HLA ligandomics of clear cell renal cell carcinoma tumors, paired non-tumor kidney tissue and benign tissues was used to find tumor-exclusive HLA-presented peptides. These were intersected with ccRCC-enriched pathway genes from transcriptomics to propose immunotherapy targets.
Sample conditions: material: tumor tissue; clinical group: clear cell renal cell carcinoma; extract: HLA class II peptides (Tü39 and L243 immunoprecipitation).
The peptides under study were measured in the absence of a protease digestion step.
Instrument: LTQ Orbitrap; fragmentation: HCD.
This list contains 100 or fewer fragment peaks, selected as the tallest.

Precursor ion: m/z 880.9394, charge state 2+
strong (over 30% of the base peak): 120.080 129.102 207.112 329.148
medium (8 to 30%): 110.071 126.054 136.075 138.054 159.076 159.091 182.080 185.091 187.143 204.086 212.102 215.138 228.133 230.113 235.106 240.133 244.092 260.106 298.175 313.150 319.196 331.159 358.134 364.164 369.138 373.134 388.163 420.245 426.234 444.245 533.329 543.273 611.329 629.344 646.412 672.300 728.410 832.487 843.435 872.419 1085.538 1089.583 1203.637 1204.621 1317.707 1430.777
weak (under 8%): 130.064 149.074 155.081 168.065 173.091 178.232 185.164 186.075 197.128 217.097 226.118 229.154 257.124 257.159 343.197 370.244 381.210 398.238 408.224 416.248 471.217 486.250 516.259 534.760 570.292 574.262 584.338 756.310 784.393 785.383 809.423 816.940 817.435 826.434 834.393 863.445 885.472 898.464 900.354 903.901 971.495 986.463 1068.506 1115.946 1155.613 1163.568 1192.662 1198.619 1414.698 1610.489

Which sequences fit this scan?
MQQKLVDQNIFSFY
Probability: 99%

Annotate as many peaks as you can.
immonium F 120.08 | immonium Y 136.08 | y1 182.08 | b2 260.11 | y2 329.15 | internal DQN 358.13 | internal QKL 370.24 | b3 388.16 | internal DQNI 471.22 | b8^2+ 486.25 | b4 516.26 | b9-NH3^2+ 534.76 | b9^2+ 543.27 | b5-H2O 611.33 | b5 629.34 | b6 728.41 | b7 843.44 | p-NH3^2+ 872.42 | b8 971.50 | b9-NH3 1068.51 | b9 1085.54 | b10 1198.62 | b12-H2O 1414.70

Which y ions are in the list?
y1 and y2.

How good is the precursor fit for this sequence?
m/z calculated: 880.9374. Resulting error: +2.2 ppm.

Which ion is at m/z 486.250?
You are looking at b8^2+ at m/z 486.250, which corresponds to the first 8 residues (MQQKLVDQ), charge 2+.